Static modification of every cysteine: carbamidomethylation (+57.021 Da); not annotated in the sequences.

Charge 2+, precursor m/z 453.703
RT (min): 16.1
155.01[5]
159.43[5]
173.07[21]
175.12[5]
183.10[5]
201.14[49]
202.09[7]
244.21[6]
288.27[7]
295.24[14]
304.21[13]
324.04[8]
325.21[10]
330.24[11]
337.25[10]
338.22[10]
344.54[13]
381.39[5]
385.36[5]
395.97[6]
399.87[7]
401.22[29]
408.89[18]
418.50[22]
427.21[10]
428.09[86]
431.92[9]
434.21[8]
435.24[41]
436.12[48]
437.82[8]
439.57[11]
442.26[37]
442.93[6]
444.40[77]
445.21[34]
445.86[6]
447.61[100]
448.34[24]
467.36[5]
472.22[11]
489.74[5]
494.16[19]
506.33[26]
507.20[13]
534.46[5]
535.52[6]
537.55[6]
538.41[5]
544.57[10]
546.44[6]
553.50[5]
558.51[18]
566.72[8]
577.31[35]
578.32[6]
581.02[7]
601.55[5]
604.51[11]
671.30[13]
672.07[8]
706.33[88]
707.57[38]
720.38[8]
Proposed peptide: AEEAAMER
Certainty: 99%
Alternative assignments: n/a
Modifications: none
Explained intensity: 38%
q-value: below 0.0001
Source protein: Protein GrpE (grpE, A0A6N3B3G3)
Position in protein: 52-59
Organism: Eubacterium limosum
Explained peaks: 706.33 is y(6), 444.40 is precursor-H2O²⁺, 201.14 is b(2), 435.24 is y(3), 577.31 is y(5), 401.22 is b(4), 506.33 is y(4), 418.50 is y(7)²⁺, 173.07 is a(2), 304.21 is y(2), 330.24 is b(3), 472.22 is b(5), 578.32 is y(5) 13C, 183.10 is b(2)-H2O, 175.12 is y(1)

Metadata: Organism of origin: Eubacterium limosum. Recorded for this sample: strain: ATCC 8486; material: cells; medium: defined medium with 50 mM proline betaine; treatment: growth substrate proline betaine. The protein sample was treated with trypsin for digestion. Instrument = Orbitrap Fusion. Fragment masses are of low resolution, good to about 0.5 m/z.